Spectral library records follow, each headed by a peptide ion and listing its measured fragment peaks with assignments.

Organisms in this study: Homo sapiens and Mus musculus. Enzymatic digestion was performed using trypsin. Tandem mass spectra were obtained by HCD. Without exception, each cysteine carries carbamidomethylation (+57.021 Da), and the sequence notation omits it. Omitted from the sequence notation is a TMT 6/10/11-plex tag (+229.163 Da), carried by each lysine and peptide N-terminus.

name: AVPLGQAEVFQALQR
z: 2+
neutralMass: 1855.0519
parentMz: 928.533
mz: [120.081,136.075,161.860,161.875,169.133,173.149,175.118,176.159,183.148,186.088,188.160,197.129,226.118,229.166,230.170,242.149,248.180,263.138,268.166,269.127,273.212,276.134,285.190,286.151,300.155,301.207,301.247,303.177,315.258,325.185,342.253,343.254,347.171,365.236,372.281,372.331,376.276,386.166,393.234,396.224,398.251,399.276,400.276,404.234,416.261,433.767,440.306,467.264,470.267,477.324,487.300,497.326,498.289,506.317,517.317,547.822,577.356,582.416,587.322,596.303,608.367,609.410,610.410,615.354,630.402,657.923,667.436,676.418,695.371,762.426,767.496,778.436,795.488,853.517,858.511,861.492,866.533,914.476,953.471,970.502,990.536,995.573,1041.538,1061.575,1094.642,1189.627,1241.715,1246.653,1359.732,1369.769,1439.771,1456.789,1470.663,1555.857,1626.901,1681.919,1683.889,1697.915,1698.932,1701.936]
I: [2,2,2,2,2,2,9,2,5,2,3,2,2,2,50,2,3,3,3,2,26,3,2,4,2,100,2,2,2,2,2,5,3,3,34,2,6,2,5,6,3,2,70,3,3,6,2,2,2,2,4,4,4,5,4,2,11,3,6,5,2,2,8,3,3,3,2,4,5,6,2,2,4,4,7,13,3,2,2,2,6,10,2,10,5,3,3,17,7,2,6,87,3,8,6,3,2,8,15,11]
ann: ["immonium F",null,null,null,"internal VP-CO",null,"y1",null,null,"internal GQ",null,"internal VP",null,null,"cleaved tag","internal LQ",null,null,"internal PLG",null,"a1","internal FQ",null,"y2-NH3","internal AEV","b1",null,"y2",null,null,null,null,"internal FQA",null,"a2",null,null,"internal GQAE",null,"internal PLGQ","y3-H2O",null,"b2",null,"y3",null,null,"internal PLGQA","y4-NH3",null,"y4","b3",null,null,null,null,null,"a4",null,"internal PLGQAE",null,null,"b4","y5",null,null,"b5",null,null,"y6","a6","y14(2+)","b6",null,null,"y7","b7",null,null,null,"y8","b8",null,"y9","b9","y10","b10","y11","y12","b11","y13-NH3","y13",null,"y14",null,null,null,null,null,null]
ID confidence: confident

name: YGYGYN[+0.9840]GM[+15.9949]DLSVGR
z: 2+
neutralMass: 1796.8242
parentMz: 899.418
mz: [136.076,158.092,173.149,175.119,175.156,178.295,186.152,188.159,201.123,215.114,216.120,226.083,230.144,230.170,232.140,248.180,273.212,287.192,303.223,314.181,315.190,331.213,338.184,365.238,371.121,372.280,376.276,393.233,400.277,401.214,418.239,435.118,450.254,466.291,472.251,494.282,531.323,585.322,595.331,600.342,613.314,622.339,623.321,646.349,647.341,670.338,736.407,737.407,738.401,768.390,786.406,805.405,810.886,831.907,833.398,850.404,851.409,855.422,858.912,864.474,865.462,867.418,867.920,877.958,883.419,884.420,891.449,892.406,901.431,902.433,920.443,948.423,949.426,950.447,978.484,1005.447,1062.514,1065.516,1089.500,1121.509,1122.516,1150.500,1175.589,1203.499,1204.512,1305.633,1341.605,1342.596,1404.640,1468.701,1505.699,1560.667,1569.753,1576.693,1577.699,1580.695,1623.740,1640.771,1641.771,1643.792]
I: [5,7,3,27,6,3,5,12,4,10,3,3,4,100,7,6,4,5,4,5,4,11,3,22,4,3,6,26,6,3,7,3,21,3,20,4,56,16,5,3,12,4,11,4,4,17,5,5,3,3,59,14,5,5,14,4,9,4,7,3,4,7,65,3,3,5,3,4,8,9,3,24,28,3,3,5,3,4,3,3,6,3,4,7,15,4,3,9,3,5,5,4,4,9,13,7,4,9,12,5]
ann: ["immonium Y","y1-NH3",null,"y1",null,null,null,null,null,"y2-NH3",null,null,null,"cleaved tag","y2",null,null,null,null,"y3-NH3",null,null,null,"a1",null,null,null,"b1",null,"y4-NH3","y4","internal N[+0.9840]GM[+15.9949]D","b2",null,null,null,"y5","a3",null,null,"b3",null,null,"y6",null,"b4",null,null,null,null,"y8-CH4SO","a5",null,null,"b5","y8",null,null,null,null,null,"precursor-CH4SO(2+)",null,null,null,null,null,null,"y9-CH4SO","y9-CH4SO+i",null,"b6","b6+i",null,null,"b7",null,null,null,null,null,null,null,null,null,null,"y13-CH4SO",null,null,null,null,null,null,null,null,null,null,null,null,null]
ID confidence: confident

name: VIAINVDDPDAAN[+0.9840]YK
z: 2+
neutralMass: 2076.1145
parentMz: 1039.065
mz: [110.071,113.642,120.283,136.825,149.294,173.149,175.119,186.153,188.159,195.959,228.134,230.144,230.170,248.180,269.218,294.435,301.243,328.253,329.238,376.275,414.327,442.322,485.367,513.358,539.247,539.337,564.357,598.442,626.442,654.364,725.400,726.401,740.483,796.437,840.561,954.583,1008.514,1069.599,1124.553,1920.961]
I: [5,2,2,2,4,4,3,3,7,3,3,5,92,5,3,3,27,3,56,26,6,42,6,48,6,100,4,4,20,24,4,6,12,12,4,8,20,12,5,4]
ann: [null,null,null,null,null,null,null,null,null,null,"internal IN",null,"cleaved tag",null,null,null,"a1",null,"b1","y1","a2","b2","a3","b3",null,"y2",null,"a4","b4","y3","y4",null,"b5","y5",null,"b7","y7","b8",null,null]
ID confidence: confident